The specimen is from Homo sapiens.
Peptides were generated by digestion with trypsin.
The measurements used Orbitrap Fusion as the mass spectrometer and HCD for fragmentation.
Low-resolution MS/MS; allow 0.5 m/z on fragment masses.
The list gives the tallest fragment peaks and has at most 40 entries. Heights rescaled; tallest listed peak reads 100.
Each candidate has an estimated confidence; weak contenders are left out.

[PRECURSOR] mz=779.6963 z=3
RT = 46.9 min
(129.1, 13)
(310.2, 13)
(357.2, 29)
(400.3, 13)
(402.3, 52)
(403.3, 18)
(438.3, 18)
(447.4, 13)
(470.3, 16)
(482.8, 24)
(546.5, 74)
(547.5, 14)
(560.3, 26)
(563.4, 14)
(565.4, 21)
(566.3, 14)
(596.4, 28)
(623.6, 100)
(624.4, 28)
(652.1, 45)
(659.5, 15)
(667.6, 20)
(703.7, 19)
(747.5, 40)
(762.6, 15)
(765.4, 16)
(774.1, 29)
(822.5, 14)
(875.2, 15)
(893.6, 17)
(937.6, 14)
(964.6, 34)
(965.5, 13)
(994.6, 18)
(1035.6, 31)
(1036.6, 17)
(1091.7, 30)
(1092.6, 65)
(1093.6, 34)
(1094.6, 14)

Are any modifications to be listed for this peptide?
No modifications to list.

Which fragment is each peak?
{"402.3": "y4", "565.4": "y5 +Y", "765.4": "y7 +AE", "937.6": "y9 +GD", "994.6": "y10 +G", "1091.7": "y11 +P", "623.6": "y13²⁺ +PG", "652.1": "y14²⁺ +G", "563.4": "b6", "893.6": "b10", "447.4": "b10²⁺", "964.6": "b11 +A", "482.8": "b11²⁺", "1035.6": "b12 +A", "1092.6": "b13 +G", "129.1": "y1-H2O", "546.5": "y11²⁺ or b13²⁺", "822.5": "b9 or b20²⁺", "774.1": "precursor-H2O³⁺", "403.3": "y4+i", "965.5": "b11+i", "1036.6": "b12+i", "1093.6": "b13+i"}

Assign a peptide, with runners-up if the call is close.
SAHGPLGDSAAAGPGPGGDAEYPTGK (high)

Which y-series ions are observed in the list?
y4, y5, y7, y9, y10, y11, y13 and y14.

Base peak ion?
For m/z 623.6, the assignment is y13²⁺: the last 13 residues (PGPGGDAEYPTGK), charge 2+.

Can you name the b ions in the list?
b6, b10, b11, b12 and b13.